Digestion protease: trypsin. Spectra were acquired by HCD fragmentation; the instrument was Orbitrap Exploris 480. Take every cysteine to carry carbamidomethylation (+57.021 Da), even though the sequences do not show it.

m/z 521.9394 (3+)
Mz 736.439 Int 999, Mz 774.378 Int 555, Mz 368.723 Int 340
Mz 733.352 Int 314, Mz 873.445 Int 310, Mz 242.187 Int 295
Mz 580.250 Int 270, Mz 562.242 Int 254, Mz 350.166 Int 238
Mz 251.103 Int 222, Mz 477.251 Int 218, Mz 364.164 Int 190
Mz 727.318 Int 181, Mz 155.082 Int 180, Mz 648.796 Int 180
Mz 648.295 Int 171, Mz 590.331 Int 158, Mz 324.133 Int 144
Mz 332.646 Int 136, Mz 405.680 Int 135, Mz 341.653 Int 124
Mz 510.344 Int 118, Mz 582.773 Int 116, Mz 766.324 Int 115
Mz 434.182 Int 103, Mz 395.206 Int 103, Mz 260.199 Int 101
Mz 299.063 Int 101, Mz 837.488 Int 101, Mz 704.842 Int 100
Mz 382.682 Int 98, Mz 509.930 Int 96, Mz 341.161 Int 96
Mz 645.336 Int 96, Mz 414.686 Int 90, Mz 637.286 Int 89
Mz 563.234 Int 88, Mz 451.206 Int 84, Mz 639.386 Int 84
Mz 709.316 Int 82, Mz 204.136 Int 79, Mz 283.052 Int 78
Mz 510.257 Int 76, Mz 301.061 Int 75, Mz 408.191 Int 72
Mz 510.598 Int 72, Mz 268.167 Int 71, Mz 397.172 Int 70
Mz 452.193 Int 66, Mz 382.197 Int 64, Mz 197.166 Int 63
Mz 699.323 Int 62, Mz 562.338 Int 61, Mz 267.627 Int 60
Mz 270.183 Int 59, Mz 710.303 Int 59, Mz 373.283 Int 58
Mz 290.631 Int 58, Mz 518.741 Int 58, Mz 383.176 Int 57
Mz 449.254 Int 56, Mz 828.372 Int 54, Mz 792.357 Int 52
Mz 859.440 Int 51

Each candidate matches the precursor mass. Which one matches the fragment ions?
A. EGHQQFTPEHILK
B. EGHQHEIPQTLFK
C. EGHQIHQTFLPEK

EGHQQFTPEHILK, choice A. Totals of matched b and y ions: 15 for A, 3 for B and 2 for C.

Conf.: 99%
Fragment matches: 260.199 -> y2, 373.283 -> y3, 510.344 -> y4, 639.386 -> y5, 736.439 -> y6, 368.723 -> y6++, 837.488 -> y7, 324.133 -> b3, 452.193 -> b4, 580.250 -> b5, 290.631 -> b5++, 727.318 -> b6, 364.164 -> b6++, 828.372 -> b7, 414.686 -> b7++, 242.187 -> y2-H2O, 434.182 -> b4-H2O, 562.242 -> b5-H2O, 709.316 -> b6-H2O, 405.680 -> b7-H2O++, 699.323 -> a6, 451.206 -> internal GHQQ, 477.251 -> internal PEHI, 590.331 -> internal PEHIL